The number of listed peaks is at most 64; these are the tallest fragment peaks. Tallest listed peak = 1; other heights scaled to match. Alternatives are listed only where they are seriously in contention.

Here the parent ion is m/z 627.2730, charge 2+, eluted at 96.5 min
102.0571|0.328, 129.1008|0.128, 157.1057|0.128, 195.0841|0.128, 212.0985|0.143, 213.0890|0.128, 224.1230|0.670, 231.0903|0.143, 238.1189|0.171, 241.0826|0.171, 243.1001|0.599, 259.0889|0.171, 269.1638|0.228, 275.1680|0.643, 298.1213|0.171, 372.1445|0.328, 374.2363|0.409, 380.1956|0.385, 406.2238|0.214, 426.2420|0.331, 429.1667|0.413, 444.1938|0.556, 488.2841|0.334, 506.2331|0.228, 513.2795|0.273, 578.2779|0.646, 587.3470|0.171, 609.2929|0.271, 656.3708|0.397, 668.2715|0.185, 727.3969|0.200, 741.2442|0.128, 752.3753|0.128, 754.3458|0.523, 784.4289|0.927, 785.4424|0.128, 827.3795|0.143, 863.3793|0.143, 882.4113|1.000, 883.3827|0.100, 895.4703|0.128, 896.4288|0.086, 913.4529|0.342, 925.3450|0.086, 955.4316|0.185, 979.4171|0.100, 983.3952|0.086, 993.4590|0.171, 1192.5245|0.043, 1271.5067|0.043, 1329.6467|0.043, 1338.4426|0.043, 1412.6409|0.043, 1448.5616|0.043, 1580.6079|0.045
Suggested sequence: (ac)-AEEGAS(ph)VNVGAK
Probability: 99%
Other candidates: none found
Mods: acetylation on the N-terminus and phosphorylation on S6
Monoisotopic mass: 1252.5337 Da
Precursor error: -1.8 ppm
Matched intensity: 50%
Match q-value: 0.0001
Observed mass: 1252.531 Da
Peak assignments:
y9 882.4113
y9-H3PO4 784.4289
prec-H3PO4^2 578.2779
y3 275.1680
b2 243.1001
y7 754.3458
b4 429.1667
y4 374.2363
y7-H3PO4 656.3708
y5 488.2841
b3 372.1445
y10^2 506.2331
y8-H3PO4 727.3969
y6 587.3470
y10-H2O 993.4590

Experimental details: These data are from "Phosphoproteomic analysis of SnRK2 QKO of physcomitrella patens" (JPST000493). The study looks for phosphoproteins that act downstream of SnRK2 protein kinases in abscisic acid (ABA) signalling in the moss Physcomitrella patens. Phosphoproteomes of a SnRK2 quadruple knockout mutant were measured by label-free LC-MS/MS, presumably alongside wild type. Phosphopeptide analysis by LC-MS/MS on a TripleTOF 5600; identification with Mascot and label-free quantification with Skyline. Conditions of this sample: organism: Physcomitrella patens. The proteins were cleaved with trypsin. These spectra were measured on TripleTOF 5600.